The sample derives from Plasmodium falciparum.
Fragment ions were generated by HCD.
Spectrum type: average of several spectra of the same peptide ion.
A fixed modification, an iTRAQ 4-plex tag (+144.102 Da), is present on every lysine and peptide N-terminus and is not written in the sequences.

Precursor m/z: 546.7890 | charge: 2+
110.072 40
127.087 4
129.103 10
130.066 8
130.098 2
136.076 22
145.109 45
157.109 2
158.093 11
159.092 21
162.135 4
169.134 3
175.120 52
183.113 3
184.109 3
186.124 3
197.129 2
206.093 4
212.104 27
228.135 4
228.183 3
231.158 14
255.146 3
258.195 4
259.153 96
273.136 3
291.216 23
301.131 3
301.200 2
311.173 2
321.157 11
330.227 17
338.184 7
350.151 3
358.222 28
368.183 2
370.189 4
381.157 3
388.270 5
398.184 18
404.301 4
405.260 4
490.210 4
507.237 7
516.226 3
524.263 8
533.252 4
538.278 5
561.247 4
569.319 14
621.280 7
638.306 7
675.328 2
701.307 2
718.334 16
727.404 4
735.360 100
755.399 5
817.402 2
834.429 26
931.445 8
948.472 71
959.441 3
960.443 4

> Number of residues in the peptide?
The peptide is 7 residues long.

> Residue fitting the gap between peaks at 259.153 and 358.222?
The peaks are 99.069 apart, matching valine (V) with residue mass 99.068.

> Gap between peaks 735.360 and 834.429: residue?
Between the peaks lies a gap of 99.069, matching valine (V), for which the residue mass is 99.068.

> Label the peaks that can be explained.
- imm(Y), 136.076
- intact tag, 145.109
- y1-H2O, 157.109
- y1-NH3, 158.093
- imm(W), 159.092
- internal VP-CO, 169.134
- y1, 175.120
- internal PN-CO, 184.109
- internal VP, 197.129
- internal PN, 212.104
- a1, 231.158
- b1, 259.153
- internal NW-CO, 273.136
- internal NW, 301.131
- internal VPN, 311.173
- y2-NH3, 321.157
- a2, 330.227
- y2, 338.184
- internal WY, 350.151
- b2, 358.222
- y5^2, 368.183
- internal PNW, 398.184
- y3-NH3, 507.237
- y3, 524.263
- parent-NH3^2, 538.278
- internal PNWY, 561.247
- b4, 569.319
- y4-NH3, 621.280
- y4, 638.306
- y5-NH3, 718.334
- a5, 727.404
- y5, 735.360
- b5, 755.399
- y6-NH3, 817.402
- y6, 834.429

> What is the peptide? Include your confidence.
NVPNWYR, very strong